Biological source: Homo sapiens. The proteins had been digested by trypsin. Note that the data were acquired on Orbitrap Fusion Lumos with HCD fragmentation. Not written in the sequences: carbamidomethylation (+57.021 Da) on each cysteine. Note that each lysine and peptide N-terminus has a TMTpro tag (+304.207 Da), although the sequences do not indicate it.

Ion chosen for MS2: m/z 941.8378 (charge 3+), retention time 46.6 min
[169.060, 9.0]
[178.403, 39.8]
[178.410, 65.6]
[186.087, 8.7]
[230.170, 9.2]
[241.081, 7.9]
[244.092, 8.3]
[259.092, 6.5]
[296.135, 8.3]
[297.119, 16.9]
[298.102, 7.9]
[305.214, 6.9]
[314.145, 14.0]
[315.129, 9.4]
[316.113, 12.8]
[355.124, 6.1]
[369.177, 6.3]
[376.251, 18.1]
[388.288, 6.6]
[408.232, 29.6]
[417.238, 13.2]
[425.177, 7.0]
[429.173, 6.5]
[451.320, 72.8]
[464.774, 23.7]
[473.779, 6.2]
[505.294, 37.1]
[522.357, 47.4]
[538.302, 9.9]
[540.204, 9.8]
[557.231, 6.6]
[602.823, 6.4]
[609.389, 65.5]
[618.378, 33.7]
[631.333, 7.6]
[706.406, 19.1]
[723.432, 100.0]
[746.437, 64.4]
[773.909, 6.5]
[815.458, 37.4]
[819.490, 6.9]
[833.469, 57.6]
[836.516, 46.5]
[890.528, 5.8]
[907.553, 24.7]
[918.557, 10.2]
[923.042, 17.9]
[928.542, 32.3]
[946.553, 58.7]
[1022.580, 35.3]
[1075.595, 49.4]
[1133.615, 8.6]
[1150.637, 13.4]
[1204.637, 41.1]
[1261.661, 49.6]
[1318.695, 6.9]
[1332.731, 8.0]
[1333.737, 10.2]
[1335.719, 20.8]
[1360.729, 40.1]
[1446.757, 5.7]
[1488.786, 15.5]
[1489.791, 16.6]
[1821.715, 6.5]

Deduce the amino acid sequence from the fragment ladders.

The precursor has m/z 941.8378 and charge 3+, which gives a neutral mass of 2822.492 Da.

y ions in order from the C-terminus, measured from water plus a proton (19.018):
y1 451.320: +432.302 = K(+304.21)
y2 522.357: +71.037 = A
y3 609.389: +87.032 = S
y4 723.432: +114.043 = N
y5 836.516: +113.084 = L/I
y6 907.553: +71.037 = A
y7 1022.580: +115.027 = D
y8 1150.637: +128.057 = Q
y10 1335.719: +185.082 = maybe A + N, or G + Q; order not shown
Last y ion to whole peptide (MH+): 1487.78 = an unassigned stretch

The b series goes from the N-terminus, and its starting value is a proton (1.007):
b1 376.251: +375.244 = A with the terminal +304.21
b2 505.294: +129.043 = E
b3 618.378: +113.084 = L/I
b4 746.437: +128.059 = Q
b5 833.469: +87.032 = S
b6 946.553: +113.084 = L/I
b7 1075.595: +129.042 = E
b8 1204.637: +129.042 = E
b9 1261.661: +57.024 = G
b10 1360.729: +99.068 = V
b11 1488.786: +128.057 = Q

From these steps alone: AELQSLEEGVQ<gap 185.082>QDALNSAK. Read L as L or I.

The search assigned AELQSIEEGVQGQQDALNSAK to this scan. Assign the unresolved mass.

185.082 = GQ (calculated 185.080)
Peptide mass: 2822.491 Da (calculated).

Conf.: 0.99
Identified fragments: int. QG 186.087 | int. EE-18 241.081 | int. QD 244.092 | int. EE 259.092 | int. EEG-18 298.102 | whole tag 305.214 | int. QGQ 314.145 | int. QDA 315.129 | int. EEG 316.113 | b1 376.251 | int. GQQD 429.173 | y1 451.320 | b2 505.294 | y2 522.357 | y3 609.389 | b3 618.378 | y9-17^2 631.333 | y4-17 706.406 | y4 723.432 | b4 746.437 | b5-18 815.458 | y5-17 819.490 | b5 833.469 | y5 836.516 | y6-17 890.528 | y6 907.553 | a6 918.557 | b6-18 928.542 | b6 946.553 | y7 1022.580 | b7 1075.595 | y8-17 1133.615 | y8 1150.637 | b8 1204.637 | b9 1261.661 | y10-17 1318.695 | a10 1332.731 | a10 iso1 1333.737 | y10 1335.719 | b10 1360.729 | y11-17 1446.757 | b11 1488.786 | b11 iso1 1489.791